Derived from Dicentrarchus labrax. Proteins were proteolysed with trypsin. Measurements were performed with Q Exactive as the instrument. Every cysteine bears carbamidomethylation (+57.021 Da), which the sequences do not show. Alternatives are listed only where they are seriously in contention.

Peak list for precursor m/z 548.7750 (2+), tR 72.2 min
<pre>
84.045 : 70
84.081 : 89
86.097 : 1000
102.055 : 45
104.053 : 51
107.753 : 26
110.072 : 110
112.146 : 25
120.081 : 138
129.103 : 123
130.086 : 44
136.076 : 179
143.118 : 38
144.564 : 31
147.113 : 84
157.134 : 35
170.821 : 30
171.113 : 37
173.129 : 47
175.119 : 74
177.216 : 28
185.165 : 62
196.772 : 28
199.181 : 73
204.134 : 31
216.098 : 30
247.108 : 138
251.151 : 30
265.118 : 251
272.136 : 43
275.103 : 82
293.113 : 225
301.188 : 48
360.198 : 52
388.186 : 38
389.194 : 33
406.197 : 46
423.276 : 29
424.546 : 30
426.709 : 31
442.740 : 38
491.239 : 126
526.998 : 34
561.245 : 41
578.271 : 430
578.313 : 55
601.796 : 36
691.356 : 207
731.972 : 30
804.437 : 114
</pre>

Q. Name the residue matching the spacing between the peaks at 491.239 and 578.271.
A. Gap of 87.032 observed, consistent with residue mass 87.032 for serine (S).

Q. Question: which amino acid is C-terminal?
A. Arginine (R)

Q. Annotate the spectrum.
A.
mz,ion
175.119,y1
360.198,y3
491.239,y4
578.271,y5
691.356,y6
804.437,y7
293.113,b2
406.197,b3
272.136,y2-NH3
561.245,y5-NH3
275.103,b2-H2O
388.186,b3-H2O
102.055,a1
265.118,a2
84.045,immonium E-H2O
86.097,immonium L/I
104.053,immonium M
136.076,immonium Y

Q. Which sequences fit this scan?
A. EYLLSMANR - 99%

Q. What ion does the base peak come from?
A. At m/z 86.097 the ion is immonium L/I, which denotes the immonium ion of leucine or isoleucine.